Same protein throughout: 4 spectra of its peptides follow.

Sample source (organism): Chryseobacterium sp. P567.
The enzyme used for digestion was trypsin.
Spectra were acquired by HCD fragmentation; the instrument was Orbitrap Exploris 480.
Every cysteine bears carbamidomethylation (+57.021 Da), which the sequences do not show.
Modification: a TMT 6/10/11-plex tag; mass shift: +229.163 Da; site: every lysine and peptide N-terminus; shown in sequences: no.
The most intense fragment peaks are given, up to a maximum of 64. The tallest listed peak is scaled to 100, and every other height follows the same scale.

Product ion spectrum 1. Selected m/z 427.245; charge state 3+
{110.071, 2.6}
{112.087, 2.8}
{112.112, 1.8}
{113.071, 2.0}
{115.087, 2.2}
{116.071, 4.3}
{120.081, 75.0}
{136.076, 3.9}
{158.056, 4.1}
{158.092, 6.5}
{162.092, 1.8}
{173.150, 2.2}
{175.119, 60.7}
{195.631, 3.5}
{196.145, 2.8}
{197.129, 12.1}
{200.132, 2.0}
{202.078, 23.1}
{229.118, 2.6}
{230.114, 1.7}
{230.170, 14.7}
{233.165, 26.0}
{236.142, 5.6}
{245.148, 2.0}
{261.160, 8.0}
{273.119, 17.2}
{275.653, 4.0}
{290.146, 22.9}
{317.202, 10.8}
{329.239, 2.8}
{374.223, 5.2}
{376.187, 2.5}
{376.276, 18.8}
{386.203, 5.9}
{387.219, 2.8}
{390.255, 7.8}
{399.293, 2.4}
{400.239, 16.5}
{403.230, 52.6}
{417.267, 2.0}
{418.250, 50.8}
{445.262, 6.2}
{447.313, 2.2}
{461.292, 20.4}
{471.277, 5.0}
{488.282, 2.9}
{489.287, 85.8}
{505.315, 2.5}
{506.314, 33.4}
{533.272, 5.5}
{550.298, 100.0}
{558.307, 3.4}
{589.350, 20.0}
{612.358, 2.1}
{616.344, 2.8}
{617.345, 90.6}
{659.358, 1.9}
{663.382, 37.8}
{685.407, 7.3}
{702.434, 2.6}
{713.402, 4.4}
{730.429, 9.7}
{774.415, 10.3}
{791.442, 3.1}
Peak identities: {"112.087": "immonium R-NH3", "120.081": "immonium F", "158.092": "y1-NH3", "175.119": "y1", "229.118": "int(ID)", "230.170": "intact tag", "233.165": "int(IF-CO)", "261.160": "int(IF)", "273.119": "y2-NH3", "275.653": "y4++", "290.146": "y2", "317.202": "b1", "376.187": "int(FID)", "386.203": "y3-NH3", "387.219": "y6-H2O++", "390.255": "a2", "400.239": "b2-H2O", "403.230": "y3", "418.250": "b2", "461.292": "a3", "471.277": "b3-H2O", "489.287": "b3", "533.272": "y4-NH3", "550.298": "y4", "589.350": "a4", "617.345": "b4", "663.382": "y5", "702.434": "a5", "713.402": "b5-NH3", "730.429": "b5", "774.415": "y6-NH3", "791.442": "y6"}
Call: STAQIFIDR
Confidence: 0.99

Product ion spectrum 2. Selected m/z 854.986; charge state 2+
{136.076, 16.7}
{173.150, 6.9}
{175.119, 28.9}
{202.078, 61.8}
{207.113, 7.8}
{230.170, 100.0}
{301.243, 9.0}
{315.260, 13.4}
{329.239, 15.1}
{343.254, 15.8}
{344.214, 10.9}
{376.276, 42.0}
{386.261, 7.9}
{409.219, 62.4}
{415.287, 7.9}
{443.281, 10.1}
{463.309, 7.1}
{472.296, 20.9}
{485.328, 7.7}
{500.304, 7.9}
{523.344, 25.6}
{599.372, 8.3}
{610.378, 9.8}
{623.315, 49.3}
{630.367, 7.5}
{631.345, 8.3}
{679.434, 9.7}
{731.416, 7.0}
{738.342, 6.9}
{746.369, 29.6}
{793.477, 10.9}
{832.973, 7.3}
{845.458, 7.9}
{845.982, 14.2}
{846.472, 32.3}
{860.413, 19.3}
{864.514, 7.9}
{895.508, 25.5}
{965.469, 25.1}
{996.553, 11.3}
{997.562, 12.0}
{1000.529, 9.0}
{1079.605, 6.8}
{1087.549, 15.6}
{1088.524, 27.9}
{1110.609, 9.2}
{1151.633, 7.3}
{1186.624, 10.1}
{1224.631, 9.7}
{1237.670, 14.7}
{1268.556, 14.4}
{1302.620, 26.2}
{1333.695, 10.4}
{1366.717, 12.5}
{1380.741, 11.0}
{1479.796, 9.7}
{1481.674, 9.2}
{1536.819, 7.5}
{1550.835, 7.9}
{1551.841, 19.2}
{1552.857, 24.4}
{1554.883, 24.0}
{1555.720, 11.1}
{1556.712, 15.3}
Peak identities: {"230.170": "intact tag", "315.260": "a1", "343.254": "b1", "376.276": "y1", "472.296": "b2", "523.344": "y2", "630.367": "b4", "679.434": "y4", "731.416": "b5", "793.477": "y5", "845.458": "b6", "845.982": "precursor-H2O++", "846.472": "precursor-NH3++", "864.514": "y6", "1079.605": "y8", "1087.549": "b9", "1186.624": "b10", "1237.670": "y10", "1333.695": "b11", "1366.717": "y11"}
Call: IEGTTNANGVFK
Confidence: 0.99
Further peaks fit a co-eluting peptide: GGVGMDNIDVDYAR/2 at m/z 855.91, with y1 175.119, b2 344.214, y3 409.219, b3 443.281, b4 500.304, y5 623.315, b5 631.345, y6 738.342, b6 746.369, b7 860.413, y8 965.469, b9 1088.524, y11 1268.556, b11 1302.620

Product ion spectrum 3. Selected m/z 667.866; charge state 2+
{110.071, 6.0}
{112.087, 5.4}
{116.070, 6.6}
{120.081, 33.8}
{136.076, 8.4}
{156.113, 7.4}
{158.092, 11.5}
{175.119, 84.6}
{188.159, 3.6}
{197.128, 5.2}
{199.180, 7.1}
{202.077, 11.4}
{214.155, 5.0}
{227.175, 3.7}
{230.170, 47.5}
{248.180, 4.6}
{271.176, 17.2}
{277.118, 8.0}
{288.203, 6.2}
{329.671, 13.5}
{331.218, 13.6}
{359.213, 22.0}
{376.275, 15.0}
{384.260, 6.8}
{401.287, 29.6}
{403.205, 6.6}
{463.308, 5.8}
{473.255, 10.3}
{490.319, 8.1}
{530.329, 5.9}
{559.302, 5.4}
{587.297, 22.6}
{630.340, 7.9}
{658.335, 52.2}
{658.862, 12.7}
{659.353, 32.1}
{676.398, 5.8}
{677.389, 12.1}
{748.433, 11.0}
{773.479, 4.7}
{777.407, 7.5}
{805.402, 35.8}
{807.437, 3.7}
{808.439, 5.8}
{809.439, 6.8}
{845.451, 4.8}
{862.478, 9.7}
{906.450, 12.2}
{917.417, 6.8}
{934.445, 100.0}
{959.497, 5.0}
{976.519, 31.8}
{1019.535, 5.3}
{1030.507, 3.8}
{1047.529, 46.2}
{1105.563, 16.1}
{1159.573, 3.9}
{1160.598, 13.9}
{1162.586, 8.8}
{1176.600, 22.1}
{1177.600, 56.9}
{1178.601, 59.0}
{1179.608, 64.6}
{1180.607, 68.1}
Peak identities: {"112.087": "immonium R-NH3", "120.081": "immonium F", "158.092": "y1-NH3", "175.119": "y1", "199.180": "int(LI-CO)", "227.175": "int(LI)", "230.170": "intact tag", "271.176": "y2-NH3", "277.118": "int(FE)", "288.203": "y2", "331.218": "a1", "359.213": "b1", "384.260": "y3-NH3", "401.287": "y3", "473.255": "b2", "530.329": "y4", "559.302": "a3", "587.297": "b3", "630.340": "a4", "658.335": "b4", "658.862": "precursor-H2O++", "659.353": "precursor-NH3++", "748.433": "y6", "777.407": "a5", "805.402": "b5", "845.451": "y7-NH3", "862.478": "y7", "906.450": "a6", "917.417": "b6-NH3", "934.445": "b6", "959.497": "y8-NH3", "976.519": "y8", "1019.535": "a7", "1030.507": "b7-NH3", "1047.529": "b7"}
Call: ENNAFELIR
Confidence: 0.99

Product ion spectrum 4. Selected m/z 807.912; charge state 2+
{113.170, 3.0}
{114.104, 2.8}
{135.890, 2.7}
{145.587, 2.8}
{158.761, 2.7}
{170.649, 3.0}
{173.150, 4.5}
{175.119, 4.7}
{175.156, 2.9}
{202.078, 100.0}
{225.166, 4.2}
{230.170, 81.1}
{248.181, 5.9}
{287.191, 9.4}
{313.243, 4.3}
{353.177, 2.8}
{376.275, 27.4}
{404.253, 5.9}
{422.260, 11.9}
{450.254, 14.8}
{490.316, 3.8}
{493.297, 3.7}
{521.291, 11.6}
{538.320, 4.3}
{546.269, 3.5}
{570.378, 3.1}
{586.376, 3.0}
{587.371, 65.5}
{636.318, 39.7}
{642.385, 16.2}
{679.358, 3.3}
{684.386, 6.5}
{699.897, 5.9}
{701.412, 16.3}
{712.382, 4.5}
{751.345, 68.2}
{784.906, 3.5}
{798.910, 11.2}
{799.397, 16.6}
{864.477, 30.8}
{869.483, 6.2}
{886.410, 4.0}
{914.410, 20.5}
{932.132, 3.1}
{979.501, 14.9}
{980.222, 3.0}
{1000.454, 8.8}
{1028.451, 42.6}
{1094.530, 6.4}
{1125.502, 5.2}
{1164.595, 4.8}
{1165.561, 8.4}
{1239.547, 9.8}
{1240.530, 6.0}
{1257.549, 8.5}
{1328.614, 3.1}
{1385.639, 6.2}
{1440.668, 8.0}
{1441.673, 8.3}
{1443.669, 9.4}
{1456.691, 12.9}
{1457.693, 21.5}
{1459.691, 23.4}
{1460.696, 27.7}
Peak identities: {"230.170": "intact tag", "287.191": "b1", "376.275": "y1", "422.260": "a2", "450.254": "b2", "490.316": "y2", "493.297": "a3", "521.291": "b3", "587.371": "y3", "636.318": "b4", "684.386": "y4-NH3", "701.412": "y4", "751.345": "b5", "798.910": "precursor-H2O++", "799.397": "precursor-NH3++", "864.477": "y5", "886.410": "a6", "914.410": "b6", "979.501": "y6", "1000.454": "a7", "1028.451": "b7", "1094.530": "y7", "1125.502": "b8", "1165.561": "y8", "1239.547": "b9"}
Call: GYADDYNPNK
Confidence: 0.99

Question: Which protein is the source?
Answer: Alpha-2-macroglobulin domain-containing protein (EU348_02905, A0A411DIF3, Chryseobacterium indologenes).